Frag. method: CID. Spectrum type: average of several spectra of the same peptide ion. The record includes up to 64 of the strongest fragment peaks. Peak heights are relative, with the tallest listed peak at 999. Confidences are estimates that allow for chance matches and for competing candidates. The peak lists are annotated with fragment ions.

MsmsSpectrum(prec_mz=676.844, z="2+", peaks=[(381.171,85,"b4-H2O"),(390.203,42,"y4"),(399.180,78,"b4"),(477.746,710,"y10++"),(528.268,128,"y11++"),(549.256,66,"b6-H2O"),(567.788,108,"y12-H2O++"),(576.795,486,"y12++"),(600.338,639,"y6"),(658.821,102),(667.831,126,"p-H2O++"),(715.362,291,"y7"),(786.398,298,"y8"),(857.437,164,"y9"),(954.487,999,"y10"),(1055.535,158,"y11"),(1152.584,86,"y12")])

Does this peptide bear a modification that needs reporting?
None.

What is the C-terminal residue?
R (arginine).

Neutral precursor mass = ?
Using (m/z − 1.00728) × 2, the mass is 1351.673 Da.

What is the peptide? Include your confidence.
EAPTPAADPLGSAR - 0.99